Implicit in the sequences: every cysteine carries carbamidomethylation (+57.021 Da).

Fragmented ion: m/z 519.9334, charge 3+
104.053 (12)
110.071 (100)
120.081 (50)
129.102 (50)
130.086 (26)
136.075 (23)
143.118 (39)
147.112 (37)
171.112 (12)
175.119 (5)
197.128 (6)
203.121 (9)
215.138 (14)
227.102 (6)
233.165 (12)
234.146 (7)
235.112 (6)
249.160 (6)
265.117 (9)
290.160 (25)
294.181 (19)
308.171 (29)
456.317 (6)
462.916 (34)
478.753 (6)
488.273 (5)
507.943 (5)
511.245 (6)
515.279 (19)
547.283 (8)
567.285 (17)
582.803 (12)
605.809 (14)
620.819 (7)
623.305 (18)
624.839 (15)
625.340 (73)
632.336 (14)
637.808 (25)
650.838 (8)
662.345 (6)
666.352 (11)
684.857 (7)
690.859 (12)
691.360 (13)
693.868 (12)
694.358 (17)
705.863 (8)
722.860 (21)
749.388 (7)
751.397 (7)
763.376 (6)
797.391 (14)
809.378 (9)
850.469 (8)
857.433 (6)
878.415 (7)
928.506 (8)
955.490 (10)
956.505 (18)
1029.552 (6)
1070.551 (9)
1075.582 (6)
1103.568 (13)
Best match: IGIGM(ox)GYVKPEYSK
Match confidence: 90%
Mass error: -8.0 ppm; Bonds covered: 9 of 13; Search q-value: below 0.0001; Precursor neutral mass: 1556.778 Da
Peak annotations: {"129.10": "y(1)-H2O", "143.12": "a(2)", "147.11": "y(1)", "130.09": "y(1)-NH3", "637.81": "y(11)^2", "136.08": "immonium Y", "722.86": "y(13)^2", "623.31": "y(5)", "694.36": "y(12)^2", "605.81": "y(11)-CH4SO^2", "691.36": "y(13)-CH4SO^2 iso1", "171.11": "b(2)", "104.05": "immonium M", "690.86": "y(13)-CH4SO^2", "1070.55": "y(9)", "850.47": "y(7)", "751.40": "y(6)", "234.15": "y(2)"}

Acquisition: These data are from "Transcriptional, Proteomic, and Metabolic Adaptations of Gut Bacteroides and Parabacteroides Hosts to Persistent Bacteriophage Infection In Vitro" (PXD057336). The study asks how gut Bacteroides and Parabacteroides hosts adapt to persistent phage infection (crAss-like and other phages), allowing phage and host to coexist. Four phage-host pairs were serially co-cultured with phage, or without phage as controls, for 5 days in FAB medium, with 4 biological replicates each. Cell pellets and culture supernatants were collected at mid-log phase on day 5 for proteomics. Pellets and lyophilized supernatants were lysed in SDS/TEAB, reduced with DTT, alkylated with IAA and trypsin-digested on S-Trap columns. 1D nanoLC-MS/MS ran on a 75 cm C18 column with a 140 min gradient on an Orbitrap Exploris 480, top-15 DDA. The peptides result from digestion with trypsin. MS/MS on Orbitrap Exploris 480, fragmentation by HCD.